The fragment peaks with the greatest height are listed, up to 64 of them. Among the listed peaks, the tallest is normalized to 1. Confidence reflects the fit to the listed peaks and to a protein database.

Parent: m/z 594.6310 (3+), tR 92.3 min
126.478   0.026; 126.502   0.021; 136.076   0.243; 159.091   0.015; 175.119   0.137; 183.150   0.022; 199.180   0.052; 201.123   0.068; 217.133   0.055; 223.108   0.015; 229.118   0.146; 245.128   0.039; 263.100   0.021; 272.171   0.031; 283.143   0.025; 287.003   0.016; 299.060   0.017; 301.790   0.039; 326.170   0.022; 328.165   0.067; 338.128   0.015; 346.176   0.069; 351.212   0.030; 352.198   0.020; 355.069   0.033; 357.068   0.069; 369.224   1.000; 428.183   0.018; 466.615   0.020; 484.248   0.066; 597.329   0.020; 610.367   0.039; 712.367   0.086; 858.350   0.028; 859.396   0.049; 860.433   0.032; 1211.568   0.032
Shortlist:
  IDVPFTSYFDLDPPR, 0.99
Mods: none
Elemental formula: C84H120N18O25
Mass error: +2.2 ppm
Matched intensity: 78%
Source protein: RNA helicase (SMACR_04342, A0A8S9A3V3)
Residues: 1197-1211
Species: Sordaria macrospora
Observed mass: 1780.871 Da
Fragment annotation: imm. Y = 136.076 | y1 = 175.119 | a2 = 201.123 | int PF-CO = 217.133 | b2 = 229.118 | int PF = 245.128 | int FD = 263.100 | y2 = 272.171 | int LDP = 326.170 | int PFT-H2O = 328.165 | int PFT = 346.176 | y3-H2O = 351.212 | y3-NH3 = 352.198 | y3 = 369.224 | y4 = 484.248 | y5 = 597.329 | y6 = 712.367

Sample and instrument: The sample comes from Sordaria macrospora. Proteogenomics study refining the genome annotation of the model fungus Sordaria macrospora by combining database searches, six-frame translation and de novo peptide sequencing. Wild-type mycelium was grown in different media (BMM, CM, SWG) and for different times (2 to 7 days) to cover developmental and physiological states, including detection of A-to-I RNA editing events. Experimental condition: strain: R19027 (wild type); genotype: wild type; genome: PRJNA391581; material: mycelium; time: 7 days; medium: BMM liquid medium; method: trypsin digestion, pH 8. Digestion enzyme: trypsin.